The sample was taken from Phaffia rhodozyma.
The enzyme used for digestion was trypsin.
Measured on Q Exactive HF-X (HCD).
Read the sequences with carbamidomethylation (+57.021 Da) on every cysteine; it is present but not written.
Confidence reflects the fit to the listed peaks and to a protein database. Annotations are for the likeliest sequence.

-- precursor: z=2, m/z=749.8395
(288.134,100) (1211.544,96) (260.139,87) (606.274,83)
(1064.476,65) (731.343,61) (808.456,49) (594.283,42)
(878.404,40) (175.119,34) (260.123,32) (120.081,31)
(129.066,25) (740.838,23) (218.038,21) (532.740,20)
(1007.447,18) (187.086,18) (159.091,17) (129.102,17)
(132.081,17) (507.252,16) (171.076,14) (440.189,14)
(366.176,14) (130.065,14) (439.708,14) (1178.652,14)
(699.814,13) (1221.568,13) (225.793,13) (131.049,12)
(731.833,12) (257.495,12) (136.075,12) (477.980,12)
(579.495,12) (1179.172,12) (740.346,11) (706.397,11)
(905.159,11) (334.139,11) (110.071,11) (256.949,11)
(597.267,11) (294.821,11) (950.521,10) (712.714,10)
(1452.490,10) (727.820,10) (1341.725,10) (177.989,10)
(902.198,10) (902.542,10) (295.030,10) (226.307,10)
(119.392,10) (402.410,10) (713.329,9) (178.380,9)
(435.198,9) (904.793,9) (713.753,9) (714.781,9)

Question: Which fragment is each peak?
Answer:
110.071	imm. H
120.081	imm. F
159.091	imm. W
175.119	y1
260.139	a2
288.134	b2
334.139	FGE internal
366.176	y7++
435.198	b3
439.708	y8++
507.252	y5
532.740	y10++
594.283	y6
597.267	y11-H2O++
606.274	y11++
713.329	y7-H2O
731.343	y7
740.838	prec-H2O++
878.404	y8
1007.447	y9
1064.476	y10
1211.544	y11

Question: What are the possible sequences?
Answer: TWFGEFHSSSSAR
Match confidence: 0.99

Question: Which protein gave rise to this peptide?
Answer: Uncharacterized protein (A0A0F7SEP5), residues 61 to 73.

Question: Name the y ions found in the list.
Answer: y1, y5, y6, y7, y8, y9, y10 and y11.

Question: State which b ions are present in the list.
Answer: b2 and b3.